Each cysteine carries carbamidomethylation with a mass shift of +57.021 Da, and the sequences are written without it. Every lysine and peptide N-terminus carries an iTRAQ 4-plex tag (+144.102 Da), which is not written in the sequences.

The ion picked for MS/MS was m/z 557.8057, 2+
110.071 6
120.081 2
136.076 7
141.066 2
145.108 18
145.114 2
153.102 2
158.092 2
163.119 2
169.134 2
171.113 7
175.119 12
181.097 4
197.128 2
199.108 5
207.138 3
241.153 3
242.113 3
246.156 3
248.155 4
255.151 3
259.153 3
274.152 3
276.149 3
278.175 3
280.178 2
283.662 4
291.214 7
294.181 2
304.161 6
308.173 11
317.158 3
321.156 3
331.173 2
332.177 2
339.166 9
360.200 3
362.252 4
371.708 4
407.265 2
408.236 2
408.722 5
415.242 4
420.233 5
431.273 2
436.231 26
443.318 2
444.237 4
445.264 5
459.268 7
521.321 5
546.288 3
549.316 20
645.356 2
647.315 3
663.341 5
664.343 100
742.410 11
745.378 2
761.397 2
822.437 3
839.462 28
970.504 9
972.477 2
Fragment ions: y7 = 839.46, cleaved tag = 145.11, y1 = 175.12, y6 = 742.41, y2 = 304.16, y7 2+ = 420.23, y6 2+ = 371.71, a1 = 248.16, y4 = 546.29, y7-NH3 = 822.44, b1 = 276.15, y1-NH3 = 158.09, y5 = 645.36
Candidate: MPPVLEER
Conf.: confident
Modified residues: only the fixed ones
Molecular formula: C46[13C]3H83N12[15N]O14S
Calculated monoisotopic mass: 1113.5974 Da
Bond coverage: 6 of 7
From protein: Small ribosomal subunit protein mS22 (Mrps22, Q9CXW2)
Position in protein: 127-134
Taxon: Mus musculus
Measured neutral mass: 1113.597 Da

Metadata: The sample was sourced from Mus musculus. Sample conditions: material: sperm; itraq mix: Cmtm4 knockout and wild type. Proteolysis: trypsin. The mass spectrometer used for acquisition was Q Exactive.